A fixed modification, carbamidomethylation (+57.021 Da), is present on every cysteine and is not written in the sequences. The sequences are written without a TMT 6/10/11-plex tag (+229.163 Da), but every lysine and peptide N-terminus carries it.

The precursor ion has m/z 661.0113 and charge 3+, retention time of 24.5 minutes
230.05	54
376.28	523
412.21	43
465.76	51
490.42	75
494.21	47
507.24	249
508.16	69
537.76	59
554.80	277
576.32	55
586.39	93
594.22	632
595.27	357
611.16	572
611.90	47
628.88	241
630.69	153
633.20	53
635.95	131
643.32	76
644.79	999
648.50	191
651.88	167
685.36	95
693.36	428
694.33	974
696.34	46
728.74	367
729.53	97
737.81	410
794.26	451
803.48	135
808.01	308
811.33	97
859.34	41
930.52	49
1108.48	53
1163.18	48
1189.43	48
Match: AMSEPNAGSDVVSMK [confident, 99%]
PTMs: only the fixed ones
Molecular formula: C77[13C]8H143N19[15N]2O28S2
Monoisotopic mass: 1980.0062 Da
Precursor error: +3.0 ppm
Explained intensity: 69%
Bond coverage: 10 of 14
Protein: Isovaleryl-CoA dehydrogenase, mitochondrial (Ivd, Q9JHI5)
Protein's organism: Mus musculus
Measured neutral mass: 1980.012 Da
Termini: one end was not made by the enzyme
Peak labels: 376.28: y1 | 465.76: b7(2+) | 494.21: b8(2+) | 507.24: y2 | 508.16: y2 M+1 | 537.76: b9(2+) | 576.32: y3-H2O | 586.39: b10-H2O(2+) | 594.22: y3 | 635.95: b11-H2O(2+) | 644.79: b11(2+) | 648.50: b4 | 685.36: b12-H2O(2+) | 693.36: y4 | 694.33: b12(2+) | 728.74: b13-H2O(2+) | 737.81: b13(2+) | 794.26: b14-H2O(2+) | 803.48: b14(2+) | 859.34: b6 | 930.52: b7 | 1189.43: b10

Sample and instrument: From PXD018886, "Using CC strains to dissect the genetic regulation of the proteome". The sample was sourced from Mus musculus. Sample conditions: material: liver; strain: Collaborative Cross inbred strains (mixed); mixed: 10 Collaborative Cross mice of both sexes plus pooled reference channel. The proteins underwent trypsin digestion. Spectra from Orbitrap Fusion Lumos, fragmentation method CID. Fragment m/z values are accurate only to about 0.5.